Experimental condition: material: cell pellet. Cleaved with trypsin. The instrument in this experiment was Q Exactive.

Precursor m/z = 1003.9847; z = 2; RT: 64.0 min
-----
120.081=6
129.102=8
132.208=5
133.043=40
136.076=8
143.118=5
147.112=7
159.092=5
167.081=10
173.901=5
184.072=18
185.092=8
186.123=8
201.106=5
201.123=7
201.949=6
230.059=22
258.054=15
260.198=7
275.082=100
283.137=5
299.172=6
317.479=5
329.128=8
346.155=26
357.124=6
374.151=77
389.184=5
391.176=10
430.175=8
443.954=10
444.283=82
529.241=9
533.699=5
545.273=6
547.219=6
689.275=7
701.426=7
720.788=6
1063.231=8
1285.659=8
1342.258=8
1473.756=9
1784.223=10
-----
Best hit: C(+57.02)NVC(+57.02)PMSNVMLSAVPSLK
Est. probability: 0.90
Alternative assignments: n/a
Mods: carbamidomethylation on C1 and carbamidomethylation on C4; Formula: C83H143N23O26S4; Error: +4.5 ppm; Explained intensity: 64%; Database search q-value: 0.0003; Measured neutral mass: 2005.955 Da; Residues whose order the peaks leave open: C1-N2, C4-L11, S12-V14, P15-S16
Interpreted peaks:
129.102 → y1-H2O
133.043 → a1
147.112 → y1
167.081 → int. PS-H2O
185.092 → int. PS
201.123 → int. LS
258.054 → b2-NH3
260.198 → y2
275.082 → b2
346.155 → a3
357.124 → b3-NH3
374.151 → b3
430.175 → int. PMSN
444.283 → y4
701.426 → y7